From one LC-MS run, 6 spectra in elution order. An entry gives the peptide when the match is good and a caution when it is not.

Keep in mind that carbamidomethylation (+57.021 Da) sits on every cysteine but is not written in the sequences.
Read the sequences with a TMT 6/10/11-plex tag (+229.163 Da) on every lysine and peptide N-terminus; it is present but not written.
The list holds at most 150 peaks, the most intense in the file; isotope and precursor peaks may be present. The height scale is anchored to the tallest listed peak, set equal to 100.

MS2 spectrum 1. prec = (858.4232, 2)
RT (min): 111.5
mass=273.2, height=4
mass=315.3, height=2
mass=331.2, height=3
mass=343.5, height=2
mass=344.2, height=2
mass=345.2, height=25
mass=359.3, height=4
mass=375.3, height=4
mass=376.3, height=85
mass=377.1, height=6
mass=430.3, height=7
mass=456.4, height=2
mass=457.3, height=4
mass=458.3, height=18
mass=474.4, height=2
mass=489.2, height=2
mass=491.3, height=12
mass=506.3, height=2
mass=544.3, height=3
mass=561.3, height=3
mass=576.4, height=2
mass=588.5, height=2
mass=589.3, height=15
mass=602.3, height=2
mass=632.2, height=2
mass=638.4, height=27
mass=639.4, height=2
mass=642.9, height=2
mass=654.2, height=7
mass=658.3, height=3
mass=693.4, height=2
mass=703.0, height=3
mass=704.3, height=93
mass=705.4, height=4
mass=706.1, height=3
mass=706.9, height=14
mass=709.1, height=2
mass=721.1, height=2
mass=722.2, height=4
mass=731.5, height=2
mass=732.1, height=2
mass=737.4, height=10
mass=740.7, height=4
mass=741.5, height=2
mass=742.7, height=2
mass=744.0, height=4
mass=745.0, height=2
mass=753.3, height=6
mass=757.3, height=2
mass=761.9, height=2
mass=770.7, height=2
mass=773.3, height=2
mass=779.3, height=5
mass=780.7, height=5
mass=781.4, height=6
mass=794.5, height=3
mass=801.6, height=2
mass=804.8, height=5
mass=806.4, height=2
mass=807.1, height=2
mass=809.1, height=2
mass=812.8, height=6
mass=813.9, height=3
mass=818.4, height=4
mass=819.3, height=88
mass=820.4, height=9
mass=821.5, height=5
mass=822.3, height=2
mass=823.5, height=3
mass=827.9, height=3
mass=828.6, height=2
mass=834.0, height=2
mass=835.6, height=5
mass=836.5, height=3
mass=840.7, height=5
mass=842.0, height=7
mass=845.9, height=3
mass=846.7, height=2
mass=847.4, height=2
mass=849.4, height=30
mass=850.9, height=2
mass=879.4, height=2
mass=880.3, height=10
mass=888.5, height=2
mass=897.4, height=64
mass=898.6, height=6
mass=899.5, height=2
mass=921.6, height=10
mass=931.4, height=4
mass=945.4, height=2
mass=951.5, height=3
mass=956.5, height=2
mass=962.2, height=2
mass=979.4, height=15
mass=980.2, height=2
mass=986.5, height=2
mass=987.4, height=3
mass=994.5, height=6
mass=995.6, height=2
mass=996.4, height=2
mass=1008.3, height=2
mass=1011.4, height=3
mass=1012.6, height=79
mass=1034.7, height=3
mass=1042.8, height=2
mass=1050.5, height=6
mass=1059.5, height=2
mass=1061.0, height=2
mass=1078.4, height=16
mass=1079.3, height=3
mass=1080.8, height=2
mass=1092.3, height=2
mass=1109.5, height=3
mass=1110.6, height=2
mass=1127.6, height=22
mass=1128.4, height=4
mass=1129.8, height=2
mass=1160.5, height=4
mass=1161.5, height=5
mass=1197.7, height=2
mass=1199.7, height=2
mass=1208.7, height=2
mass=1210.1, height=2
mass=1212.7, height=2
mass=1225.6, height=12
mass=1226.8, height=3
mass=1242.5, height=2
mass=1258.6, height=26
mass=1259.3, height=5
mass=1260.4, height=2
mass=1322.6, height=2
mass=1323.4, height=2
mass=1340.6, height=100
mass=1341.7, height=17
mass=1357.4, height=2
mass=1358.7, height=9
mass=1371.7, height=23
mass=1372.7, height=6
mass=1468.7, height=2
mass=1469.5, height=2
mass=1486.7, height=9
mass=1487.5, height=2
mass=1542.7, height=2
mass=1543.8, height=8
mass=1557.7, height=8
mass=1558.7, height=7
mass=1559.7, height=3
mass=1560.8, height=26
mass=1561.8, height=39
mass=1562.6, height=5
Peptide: DIMDN(deam)CVFDK
Reliability: 0.99
Other candidates: nothing close
Assignments:
ion	m/z
b1	345.2
y1-NH3	359.3
y1	376.3
a2	430.3
b2	458.3
y2	491.3
a3	561.3
b3	589.3
y3	638.4
y3 13C	639.4
b4	704.3
b4 13C	705.4
y4	737.4
b5	819.3
b5 13C	820.4
prec-H2O++	849.4
y5	897.4
y5 13C	898.6
a6	951.5
b6	979.4
b6 13C	980.2
y6-H2O	994.5
y6	1012.6
b7	1078.4
b7 13C	1079.3
y7-H2O	1109.5
y7	1127.6
y7 13C	1128.4
b8	1225.6
b8 13C	1226.8
y8	1258.6
b9-H2O	1322.6
b9-H2O 13C	1323.4
b9	1340.6
b9 13C	1341.7
y9	1371.7
y9 13C	1372.7

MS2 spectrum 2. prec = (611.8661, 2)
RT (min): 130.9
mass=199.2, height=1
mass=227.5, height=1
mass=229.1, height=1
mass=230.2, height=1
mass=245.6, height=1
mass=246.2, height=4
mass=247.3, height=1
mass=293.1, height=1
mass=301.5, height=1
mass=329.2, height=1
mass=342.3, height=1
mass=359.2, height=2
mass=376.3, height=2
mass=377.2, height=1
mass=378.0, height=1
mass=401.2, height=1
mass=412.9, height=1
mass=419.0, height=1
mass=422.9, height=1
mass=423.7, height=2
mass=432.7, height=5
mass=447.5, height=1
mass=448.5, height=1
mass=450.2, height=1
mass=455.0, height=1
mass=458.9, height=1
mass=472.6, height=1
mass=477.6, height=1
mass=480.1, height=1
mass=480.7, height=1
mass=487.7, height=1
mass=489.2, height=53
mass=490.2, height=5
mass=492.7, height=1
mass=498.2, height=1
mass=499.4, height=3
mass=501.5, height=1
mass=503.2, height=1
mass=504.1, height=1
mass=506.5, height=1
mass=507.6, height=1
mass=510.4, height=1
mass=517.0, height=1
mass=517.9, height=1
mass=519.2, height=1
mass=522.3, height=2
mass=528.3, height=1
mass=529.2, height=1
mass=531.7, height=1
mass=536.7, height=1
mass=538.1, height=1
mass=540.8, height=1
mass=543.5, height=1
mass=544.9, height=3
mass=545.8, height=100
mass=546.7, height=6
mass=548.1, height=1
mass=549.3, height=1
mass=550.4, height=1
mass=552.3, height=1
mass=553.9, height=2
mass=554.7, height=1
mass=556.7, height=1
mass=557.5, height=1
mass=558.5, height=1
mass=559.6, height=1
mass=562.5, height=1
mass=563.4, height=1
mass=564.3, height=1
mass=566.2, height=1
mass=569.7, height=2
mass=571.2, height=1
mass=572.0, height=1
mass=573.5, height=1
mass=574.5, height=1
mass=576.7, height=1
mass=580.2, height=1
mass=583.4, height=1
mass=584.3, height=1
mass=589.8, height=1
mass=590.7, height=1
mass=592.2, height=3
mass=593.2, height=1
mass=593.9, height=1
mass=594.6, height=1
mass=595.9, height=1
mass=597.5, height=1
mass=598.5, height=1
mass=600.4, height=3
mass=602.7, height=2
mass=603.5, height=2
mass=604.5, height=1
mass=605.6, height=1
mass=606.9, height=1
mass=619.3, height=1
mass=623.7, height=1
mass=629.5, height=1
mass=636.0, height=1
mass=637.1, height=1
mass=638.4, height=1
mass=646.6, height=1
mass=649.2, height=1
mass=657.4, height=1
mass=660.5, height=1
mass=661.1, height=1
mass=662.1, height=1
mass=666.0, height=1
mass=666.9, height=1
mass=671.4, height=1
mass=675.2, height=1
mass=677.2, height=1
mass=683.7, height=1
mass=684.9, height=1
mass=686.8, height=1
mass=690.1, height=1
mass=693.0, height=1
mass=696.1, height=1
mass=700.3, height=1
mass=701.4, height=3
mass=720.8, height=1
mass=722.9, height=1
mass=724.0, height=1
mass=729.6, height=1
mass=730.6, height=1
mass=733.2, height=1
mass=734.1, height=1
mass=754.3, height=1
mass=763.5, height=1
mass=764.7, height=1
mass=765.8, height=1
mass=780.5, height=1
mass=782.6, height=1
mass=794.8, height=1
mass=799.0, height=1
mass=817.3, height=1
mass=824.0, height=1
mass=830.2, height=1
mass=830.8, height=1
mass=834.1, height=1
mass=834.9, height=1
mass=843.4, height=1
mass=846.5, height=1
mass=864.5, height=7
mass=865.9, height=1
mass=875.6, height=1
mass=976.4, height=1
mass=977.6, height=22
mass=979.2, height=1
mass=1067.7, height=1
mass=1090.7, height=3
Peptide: VAVTTYLLN
Reliability: 0.99
Other candidates: nothing close
Assignments:
ion	m/z
y2	246.2
y3	359.2
b3	499.4
b4	600.4
b5	701.4
b6	864.5
b7	977.6
b8	1090.7

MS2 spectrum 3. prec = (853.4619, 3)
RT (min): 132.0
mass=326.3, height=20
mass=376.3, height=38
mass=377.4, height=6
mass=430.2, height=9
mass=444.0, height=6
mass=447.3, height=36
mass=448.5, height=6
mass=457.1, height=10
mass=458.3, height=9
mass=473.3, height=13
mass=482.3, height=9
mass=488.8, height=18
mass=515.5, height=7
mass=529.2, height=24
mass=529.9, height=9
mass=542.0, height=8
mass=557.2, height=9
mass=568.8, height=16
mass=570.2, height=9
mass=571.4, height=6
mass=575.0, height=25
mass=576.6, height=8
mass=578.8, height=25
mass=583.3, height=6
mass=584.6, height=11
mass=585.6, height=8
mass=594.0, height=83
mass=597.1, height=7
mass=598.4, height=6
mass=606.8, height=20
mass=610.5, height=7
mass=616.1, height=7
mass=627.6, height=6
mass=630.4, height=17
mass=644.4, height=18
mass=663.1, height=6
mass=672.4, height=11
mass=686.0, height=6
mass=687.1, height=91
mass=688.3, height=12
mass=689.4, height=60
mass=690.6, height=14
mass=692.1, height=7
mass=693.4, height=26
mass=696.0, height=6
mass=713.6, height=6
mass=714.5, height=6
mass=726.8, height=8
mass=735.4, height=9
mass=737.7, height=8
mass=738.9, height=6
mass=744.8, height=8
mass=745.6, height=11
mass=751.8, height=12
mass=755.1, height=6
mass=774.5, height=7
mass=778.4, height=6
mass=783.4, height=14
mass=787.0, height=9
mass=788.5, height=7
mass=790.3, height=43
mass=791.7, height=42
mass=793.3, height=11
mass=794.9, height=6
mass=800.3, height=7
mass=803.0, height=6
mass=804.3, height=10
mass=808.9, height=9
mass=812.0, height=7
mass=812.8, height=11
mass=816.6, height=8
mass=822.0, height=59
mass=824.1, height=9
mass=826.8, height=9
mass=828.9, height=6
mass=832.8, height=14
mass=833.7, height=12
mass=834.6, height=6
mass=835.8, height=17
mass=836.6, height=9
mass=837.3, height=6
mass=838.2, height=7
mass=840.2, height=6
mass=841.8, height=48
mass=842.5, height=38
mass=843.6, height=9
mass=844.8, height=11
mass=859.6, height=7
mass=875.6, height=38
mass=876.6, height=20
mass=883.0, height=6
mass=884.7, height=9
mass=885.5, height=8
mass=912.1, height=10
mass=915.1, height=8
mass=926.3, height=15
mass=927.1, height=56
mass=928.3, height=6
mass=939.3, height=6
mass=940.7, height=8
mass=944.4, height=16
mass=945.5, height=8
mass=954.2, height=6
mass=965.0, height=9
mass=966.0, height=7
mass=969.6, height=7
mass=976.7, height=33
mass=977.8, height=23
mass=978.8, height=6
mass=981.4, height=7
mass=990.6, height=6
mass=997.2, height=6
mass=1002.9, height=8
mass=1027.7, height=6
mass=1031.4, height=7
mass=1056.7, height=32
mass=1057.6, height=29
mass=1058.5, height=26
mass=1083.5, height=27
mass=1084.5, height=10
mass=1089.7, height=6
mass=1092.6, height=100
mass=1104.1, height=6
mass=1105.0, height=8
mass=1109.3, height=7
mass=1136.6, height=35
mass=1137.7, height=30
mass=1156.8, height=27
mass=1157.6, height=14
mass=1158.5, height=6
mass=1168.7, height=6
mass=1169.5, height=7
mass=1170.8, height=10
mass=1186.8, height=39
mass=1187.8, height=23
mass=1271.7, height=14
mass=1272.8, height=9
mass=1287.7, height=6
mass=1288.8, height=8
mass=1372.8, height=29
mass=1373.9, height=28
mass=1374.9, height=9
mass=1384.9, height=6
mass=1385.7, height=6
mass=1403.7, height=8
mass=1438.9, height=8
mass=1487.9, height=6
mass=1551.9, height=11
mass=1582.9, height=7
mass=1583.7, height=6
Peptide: VN(deam)SVCPGLVDTPLTWNQAK
Reliability: 0.90
Other candidates: nothing close
Assignments:
ion	m/z
y1	376.3
y1 13C	377.4
y2	447.3
y2 13C	448.5
y6++	488.8
b9++	578.8
y8++	594.0
b4	630.4
y9++	644.4
y4-NH3	672.4
b11++	687.1
y4	689.4
y4 13C	690.6
b12++	735.4
y11++	751.8
b5	790.3
b13++	791.7
y5	875.6
y5 13C	876.6
b7	944.4
b7 13C	945.5
y15++	965.0
y6	976.7
y6 13C	977.8
b17++	1056.7
y7	1089.7
b9	1156.8
y8-H2O	1168.7
y8	1186.8
y8 13C	1187.8
b10	1271.7
b10 13C	1272.8
y9	1287.7
b11	1372.8
b11 13C	1373.9
b13	1582.9

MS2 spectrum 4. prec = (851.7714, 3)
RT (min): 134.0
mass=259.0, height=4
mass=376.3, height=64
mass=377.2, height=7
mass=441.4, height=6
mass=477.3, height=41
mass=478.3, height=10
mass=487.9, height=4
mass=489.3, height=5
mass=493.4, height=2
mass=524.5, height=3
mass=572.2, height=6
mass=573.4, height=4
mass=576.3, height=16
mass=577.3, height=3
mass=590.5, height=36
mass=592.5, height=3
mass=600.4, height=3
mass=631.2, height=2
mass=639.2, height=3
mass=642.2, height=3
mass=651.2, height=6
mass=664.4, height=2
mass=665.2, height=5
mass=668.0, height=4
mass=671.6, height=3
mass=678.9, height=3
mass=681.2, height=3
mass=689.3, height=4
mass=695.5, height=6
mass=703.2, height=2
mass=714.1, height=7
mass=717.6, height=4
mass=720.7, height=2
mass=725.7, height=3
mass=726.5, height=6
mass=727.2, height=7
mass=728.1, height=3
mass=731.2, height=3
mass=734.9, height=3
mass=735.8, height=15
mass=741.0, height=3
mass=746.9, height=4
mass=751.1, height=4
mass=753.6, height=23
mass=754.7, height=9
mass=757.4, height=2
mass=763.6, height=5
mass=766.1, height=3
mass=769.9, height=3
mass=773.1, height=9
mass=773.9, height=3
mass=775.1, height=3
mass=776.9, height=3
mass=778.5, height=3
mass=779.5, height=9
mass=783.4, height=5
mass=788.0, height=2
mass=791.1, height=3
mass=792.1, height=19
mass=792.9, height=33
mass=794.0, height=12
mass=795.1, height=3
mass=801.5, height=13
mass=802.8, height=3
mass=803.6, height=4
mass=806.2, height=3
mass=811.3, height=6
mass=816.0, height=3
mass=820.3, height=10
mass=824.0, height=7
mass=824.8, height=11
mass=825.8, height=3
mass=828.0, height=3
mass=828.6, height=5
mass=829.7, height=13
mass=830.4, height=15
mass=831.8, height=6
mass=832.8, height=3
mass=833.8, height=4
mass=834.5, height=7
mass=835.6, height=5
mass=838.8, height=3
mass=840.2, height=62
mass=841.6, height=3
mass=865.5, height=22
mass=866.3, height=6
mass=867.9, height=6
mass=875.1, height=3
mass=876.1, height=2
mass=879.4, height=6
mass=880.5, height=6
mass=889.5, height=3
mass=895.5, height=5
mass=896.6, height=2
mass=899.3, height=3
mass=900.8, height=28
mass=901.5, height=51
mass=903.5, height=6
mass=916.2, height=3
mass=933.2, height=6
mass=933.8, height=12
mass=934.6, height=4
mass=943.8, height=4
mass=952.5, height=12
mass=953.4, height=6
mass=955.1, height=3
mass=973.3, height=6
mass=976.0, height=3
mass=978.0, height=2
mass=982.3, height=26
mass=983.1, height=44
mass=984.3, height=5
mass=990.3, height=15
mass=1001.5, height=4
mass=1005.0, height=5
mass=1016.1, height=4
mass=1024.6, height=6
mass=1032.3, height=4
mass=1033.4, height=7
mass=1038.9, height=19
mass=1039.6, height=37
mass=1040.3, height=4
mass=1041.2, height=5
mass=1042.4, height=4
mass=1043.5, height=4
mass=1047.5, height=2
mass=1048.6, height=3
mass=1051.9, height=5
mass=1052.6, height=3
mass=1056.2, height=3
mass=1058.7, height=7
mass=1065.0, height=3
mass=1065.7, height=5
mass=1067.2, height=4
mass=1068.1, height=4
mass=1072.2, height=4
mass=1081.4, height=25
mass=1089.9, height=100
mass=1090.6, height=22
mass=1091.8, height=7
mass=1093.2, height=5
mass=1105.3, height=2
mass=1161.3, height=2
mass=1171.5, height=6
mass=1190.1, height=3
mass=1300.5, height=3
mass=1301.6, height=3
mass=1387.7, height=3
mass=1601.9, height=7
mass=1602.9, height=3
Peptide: N(deam)VFCEYQESTIGAAYLTK
Reliability: 0.65
Other candidates: NVFCEYQ(deam)ESTIGAAYLTK, probability 0.35
These differ only in where the modification sits.
Assignments for the first candidate:
ion	m/z
y1	376.3
y1 13C	377.2
y2	477.3
y2 13C	478.3
y3	590.5
b10-H2O++	735.8
y4	753.6
y4 13C	754.7
b11++	801.5
y5	824.8
y5 13C	825.8
b12++	829.7
b13++	865.5
b5	880.5
y6	895.5
y6 13C	896.6
b14++	900.8
y7	952.5
y7 13C	953.4
y15++ or b15++	982.3
b16++	1038.9
b6	1043.5
y8	1065.7
b17++	1089.9
b7	1171.5
b8	1300.5
b9	1387.7

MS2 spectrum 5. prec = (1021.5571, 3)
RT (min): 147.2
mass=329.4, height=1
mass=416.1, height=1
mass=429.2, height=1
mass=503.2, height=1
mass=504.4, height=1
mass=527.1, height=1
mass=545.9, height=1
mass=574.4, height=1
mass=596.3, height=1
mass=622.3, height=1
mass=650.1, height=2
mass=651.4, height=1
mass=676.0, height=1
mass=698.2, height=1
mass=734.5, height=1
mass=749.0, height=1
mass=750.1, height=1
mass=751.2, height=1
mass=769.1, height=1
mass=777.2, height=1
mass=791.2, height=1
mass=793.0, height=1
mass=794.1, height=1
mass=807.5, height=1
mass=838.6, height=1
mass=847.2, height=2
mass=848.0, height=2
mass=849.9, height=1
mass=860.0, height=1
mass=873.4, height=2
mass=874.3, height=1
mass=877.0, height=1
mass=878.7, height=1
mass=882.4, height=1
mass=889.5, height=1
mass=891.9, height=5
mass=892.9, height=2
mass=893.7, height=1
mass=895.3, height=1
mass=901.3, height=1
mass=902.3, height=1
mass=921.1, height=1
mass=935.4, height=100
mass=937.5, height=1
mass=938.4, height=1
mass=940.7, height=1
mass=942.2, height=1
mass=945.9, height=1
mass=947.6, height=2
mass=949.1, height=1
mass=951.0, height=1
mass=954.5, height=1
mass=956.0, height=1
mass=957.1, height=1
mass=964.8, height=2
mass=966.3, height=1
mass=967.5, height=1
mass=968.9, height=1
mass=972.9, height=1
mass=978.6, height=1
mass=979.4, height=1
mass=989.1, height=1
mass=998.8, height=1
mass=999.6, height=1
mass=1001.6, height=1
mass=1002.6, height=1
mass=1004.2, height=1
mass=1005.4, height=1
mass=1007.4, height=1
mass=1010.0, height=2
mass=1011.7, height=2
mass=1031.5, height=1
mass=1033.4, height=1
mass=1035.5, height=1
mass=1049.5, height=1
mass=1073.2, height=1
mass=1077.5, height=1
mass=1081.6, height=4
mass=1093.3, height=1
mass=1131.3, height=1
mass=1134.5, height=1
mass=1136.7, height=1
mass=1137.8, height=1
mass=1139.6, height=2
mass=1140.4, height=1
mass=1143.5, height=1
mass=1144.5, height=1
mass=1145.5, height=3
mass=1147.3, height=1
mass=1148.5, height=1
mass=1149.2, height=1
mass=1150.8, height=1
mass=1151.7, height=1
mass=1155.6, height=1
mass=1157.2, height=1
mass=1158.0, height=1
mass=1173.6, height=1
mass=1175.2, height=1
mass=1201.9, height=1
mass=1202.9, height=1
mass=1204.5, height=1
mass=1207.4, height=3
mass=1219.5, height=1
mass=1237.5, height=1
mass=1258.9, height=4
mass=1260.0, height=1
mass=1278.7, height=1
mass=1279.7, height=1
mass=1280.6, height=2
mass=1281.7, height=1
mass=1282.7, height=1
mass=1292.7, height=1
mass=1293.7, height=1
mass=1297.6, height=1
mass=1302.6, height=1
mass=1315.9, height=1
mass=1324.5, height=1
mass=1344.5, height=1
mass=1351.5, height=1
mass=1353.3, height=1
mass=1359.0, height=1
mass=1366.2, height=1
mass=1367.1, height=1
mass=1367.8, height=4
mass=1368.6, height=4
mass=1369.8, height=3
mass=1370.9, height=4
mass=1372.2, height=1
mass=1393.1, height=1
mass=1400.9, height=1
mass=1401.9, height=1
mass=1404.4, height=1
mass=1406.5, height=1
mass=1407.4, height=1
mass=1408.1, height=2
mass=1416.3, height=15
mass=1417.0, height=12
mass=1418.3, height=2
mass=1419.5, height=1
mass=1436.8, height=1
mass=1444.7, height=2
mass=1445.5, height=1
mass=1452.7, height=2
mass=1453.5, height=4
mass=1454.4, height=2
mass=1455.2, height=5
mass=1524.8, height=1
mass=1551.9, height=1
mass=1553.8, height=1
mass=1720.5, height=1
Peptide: VSSFVQSSVESGLRPQLEQILSLDGR selected as M+2
Reliability: 0.45
Other candidates: VSSFVQ(deam)SSVESGLRPQLEQILSLDGR selected as M+1, probability 0.35; other, probability 0.20
A deamidated peptide is hard to tell from a heavier isotope of the unmodified one.
Assignments for the first candidate:
ion	m/z
y15++	848.0
y16++	891.9
y12	1368.6
y12 13C	1369.8

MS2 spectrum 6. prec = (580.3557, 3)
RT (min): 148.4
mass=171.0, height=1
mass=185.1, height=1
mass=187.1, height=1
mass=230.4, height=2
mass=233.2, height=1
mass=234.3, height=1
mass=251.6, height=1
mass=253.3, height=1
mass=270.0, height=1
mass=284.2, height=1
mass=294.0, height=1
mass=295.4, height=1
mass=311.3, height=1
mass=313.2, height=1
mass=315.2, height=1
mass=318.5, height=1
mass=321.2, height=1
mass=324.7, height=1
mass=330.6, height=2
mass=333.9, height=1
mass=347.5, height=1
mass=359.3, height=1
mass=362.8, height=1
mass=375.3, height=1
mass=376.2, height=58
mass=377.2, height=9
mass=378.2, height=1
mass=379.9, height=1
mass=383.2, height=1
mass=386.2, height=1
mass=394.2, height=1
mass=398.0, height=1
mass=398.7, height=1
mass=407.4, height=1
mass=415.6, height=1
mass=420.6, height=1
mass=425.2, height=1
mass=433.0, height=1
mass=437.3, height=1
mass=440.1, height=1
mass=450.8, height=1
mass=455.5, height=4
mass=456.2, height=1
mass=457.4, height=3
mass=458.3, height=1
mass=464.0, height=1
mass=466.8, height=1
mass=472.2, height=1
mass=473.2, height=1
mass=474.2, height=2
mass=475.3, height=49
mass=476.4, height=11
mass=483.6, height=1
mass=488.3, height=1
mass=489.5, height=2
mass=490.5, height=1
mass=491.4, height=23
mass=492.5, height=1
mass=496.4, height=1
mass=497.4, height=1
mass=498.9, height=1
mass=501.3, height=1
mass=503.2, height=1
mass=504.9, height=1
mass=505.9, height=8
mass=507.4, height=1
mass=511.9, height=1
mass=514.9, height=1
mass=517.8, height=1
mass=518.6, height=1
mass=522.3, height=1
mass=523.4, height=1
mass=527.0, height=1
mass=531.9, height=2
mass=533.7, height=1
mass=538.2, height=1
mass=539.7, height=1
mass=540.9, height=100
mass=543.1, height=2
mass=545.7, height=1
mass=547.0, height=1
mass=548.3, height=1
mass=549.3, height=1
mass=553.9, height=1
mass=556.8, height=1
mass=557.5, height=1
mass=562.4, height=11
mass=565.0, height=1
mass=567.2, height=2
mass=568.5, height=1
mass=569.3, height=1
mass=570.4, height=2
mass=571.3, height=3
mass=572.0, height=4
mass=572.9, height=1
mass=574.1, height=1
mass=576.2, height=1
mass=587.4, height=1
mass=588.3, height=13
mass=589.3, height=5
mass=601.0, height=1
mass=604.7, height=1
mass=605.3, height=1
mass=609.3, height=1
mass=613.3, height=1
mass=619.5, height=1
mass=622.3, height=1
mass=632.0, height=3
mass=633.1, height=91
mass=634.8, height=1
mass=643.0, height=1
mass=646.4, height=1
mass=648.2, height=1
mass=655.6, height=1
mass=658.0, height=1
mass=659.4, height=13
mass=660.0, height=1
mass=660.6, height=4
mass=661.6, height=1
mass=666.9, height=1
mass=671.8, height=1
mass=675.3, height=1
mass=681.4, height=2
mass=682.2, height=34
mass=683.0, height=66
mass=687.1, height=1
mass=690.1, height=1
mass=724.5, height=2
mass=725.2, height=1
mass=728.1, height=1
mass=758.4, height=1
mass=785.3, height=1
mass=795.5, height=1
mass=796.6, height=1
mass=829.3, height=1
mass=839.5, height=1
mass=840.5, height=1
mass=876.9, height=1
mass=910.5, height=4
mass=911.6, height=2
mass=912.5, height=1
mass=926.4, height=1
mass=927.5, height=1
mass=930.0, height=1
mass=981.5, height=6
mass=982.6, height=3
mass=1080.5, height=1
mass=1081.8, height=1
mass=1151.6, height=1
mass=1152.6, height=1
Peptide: none found

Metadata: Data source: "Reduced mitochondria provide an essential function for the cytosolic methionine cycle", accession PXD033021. Sample source (organism): Paratrimastix pyriformis. The sample: material: cells; tmt channels: differential centrifugation subcellular fractions (LOPIT). Proteins were proteolysed with trypsin. Instrument: Orbitrap Fusion, CID. Fragments were measured at unit resolution, so match them within 0.5 m/z.